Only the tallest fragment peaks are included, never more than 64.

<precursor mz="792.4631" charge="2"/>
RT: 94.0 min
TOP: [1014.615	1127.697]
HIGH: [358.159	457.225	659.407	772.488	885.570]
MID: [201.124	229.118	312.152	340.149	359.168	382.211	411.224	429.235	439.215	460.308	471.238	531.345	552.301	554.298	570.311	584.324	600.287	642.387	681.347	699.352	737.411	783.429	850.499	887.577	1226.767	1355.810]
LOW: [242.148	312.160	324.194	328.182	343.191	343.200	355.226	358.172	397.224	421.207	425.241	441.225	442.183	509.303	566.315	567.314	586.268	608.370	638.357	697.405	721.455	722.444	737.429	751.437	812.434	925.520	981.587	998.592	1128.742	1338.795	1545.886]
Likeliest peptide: EVEVIEIIQATVIK [confident, 99%]
Elemental formula: C72H126N16O23 | Calculated monoisotopic mass: 1582.9182 Da | Bond coverage: 9 of 13 | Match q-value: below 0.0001 | Source protein: Major vault protein (MVP, Q3SYU9) | Species: Bos taurus | Observed mass: 1582.912 Da
Fragment assignments:
mz,ion
201.124,a2
229.118,b2
242.148,internal-IQ
328.182,internal-VEV
340.149,b3-H2O
358.159,b3
429.235,a4
439.215,b4-H2O
457.225,b4
460.308,y4
531.345,y5
552.301,b5-H2O
570.311,b5
659.407,y6
681.347,b6-H2O
699.352,b6
772.488,y7
812.434,b7
885.570,y8
925.520,b8
1014.615,y9
1127.697,y10
1226.767,y11
1338.795,y12-NH3
1355.810,y12

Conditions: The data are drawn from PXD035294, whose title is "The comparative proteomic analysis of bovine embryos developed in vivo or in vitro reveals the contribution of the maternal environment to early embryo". Organism: Bos taurus. The study compares the proteome of bovine embryos developed in vivo (recovered from superovulated, inseminated donors) with embryos produced in vitro, to assess the maternal contribution to early development. Pools of 4 grade-1 embryos at five stages (4-6 cell, 8-12 cell, morula, compact morula, blastocyst) were analysed by label-free quantitative nanoLC-MS/MS, with 3-4 pools per origin and stage. The sample: material: pool of 4 embryos; time: 4-6 cell stage. The proteins had been digested by trypsin. Mass spectrometer used: timsTOF.